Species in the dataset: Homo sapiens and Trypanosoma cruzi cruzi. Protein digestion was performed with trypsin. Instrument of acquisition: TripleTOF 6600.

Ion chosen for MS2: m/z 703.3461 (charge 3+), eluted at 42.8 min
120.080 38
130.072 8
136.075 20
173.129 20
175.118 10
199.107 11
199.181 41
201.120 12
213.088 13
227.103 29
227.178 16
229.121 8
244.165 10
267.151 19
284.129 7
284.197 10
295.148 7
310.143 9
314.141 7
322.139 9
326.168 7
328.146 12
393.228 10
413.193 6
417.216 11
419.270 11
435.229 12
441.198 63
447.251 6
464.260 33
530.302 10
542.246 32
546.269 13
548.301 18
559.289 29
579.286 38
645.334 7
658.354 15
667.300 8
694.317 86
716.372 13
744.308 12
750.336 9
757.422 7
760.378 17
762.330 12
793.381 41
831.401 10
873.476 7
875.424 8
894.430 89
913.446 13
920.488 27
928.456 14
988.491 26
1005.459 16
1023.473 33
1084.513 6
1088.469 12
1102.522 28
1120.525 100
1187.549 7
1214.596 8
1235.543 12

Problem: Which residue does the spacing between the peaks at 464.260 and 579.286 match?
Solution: Spacing 115.026 -> aspartate (D), residue mass 115.027.

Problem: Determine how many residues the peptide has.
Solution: It contains 19 residues.

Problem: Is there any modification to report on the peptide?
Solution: None.

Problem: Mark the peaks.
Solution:
y1+ 175.118
y3+ 393.228
y4+ 464.260
y5+ 579.286
y6+ 694.317
y7+ 793.381
y8+ 894.430
y9+ 1023.473
y10+ 1120.525
y11+ 1235.543
y15++ 831.401
b2+ 227.178
b3+ 284.197
b5+ 548.301
b7+ 760.378
b8+ 873.476
b9+ 988.491
b11+ 1214.596
y9-H2O+ 1005.459
y10-H2O+ 1102.522
b5-H2O+ 530.302
a2+ 199.181
int TP 199.107
int PD 213.088
int PE 227.103
int GYT 322.139
int PDL 326.168
int PDLD 441.198
int PETVD 542.246
imm. F 120.080
imm. Y 136.075

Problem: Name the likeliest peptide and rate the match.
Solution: IIGYTPDLDPETVDDAFAR
Assignment confidence: very strong, 99%
Lower-ranked matches: nothing close

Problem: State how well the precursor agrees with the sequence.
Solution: Calculated m/z 703.3443 implies an error of +2.6 ppm.